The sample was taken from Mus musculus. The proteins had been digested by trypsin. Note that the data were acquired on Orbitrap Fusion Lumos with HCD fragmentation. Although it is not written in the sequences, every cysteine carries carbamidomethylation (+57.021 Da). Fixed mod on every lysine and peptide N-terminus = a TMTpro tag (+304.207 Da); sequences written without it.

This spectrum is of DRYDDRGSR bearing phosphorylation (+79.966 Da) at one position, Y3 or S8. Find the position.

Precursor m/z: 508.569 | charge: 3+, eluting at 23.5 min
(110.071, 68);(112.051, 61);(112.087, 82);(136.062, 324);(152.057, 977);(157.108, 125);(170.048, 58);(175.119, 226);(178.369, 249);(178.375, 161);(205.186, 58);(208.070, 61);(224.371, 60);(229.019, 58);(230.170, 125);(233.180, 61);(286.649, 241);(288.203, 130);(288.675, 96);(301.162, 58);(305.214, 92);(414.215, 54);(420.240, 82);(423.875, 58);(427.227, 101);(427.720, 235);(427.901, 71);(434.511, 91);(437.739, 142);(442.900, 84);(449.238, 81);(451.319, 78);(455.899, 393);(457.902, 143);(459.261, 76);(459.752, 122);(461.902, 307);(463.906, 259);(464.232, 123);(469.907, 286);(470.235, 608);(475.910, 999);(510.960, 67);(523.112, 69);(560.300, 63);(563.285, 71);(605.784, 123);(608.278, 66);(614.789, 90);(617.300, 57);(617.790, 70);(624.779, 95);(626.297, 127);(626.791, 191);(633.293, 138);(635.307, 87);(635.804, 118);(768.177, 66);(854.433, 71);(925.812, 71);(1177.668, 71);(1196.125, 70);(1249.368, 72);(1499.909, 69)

b4++ at 427.720, b6++ at 563.285 and b4 at 854.433: consistent with S8, not with Y3. The site is S8, that is, DRYDDRGS[Phospho]R.

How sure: probable
Labelled peaks: [(112.087, "Imm-R-NH3"), (157.108, "y1-H2O"), (175.119, "y1"), (286.649, "y5-H3PO4++"), (288.675, "b2++"), (301.162, "y3-H3PO4"), (305.214, "cleaved tag"), (420.240, "b1"), (427.720, "b4++"), (475.910, "precursor-H3PO4+++"), (563.285, "b6++"), (854.433, "b4")]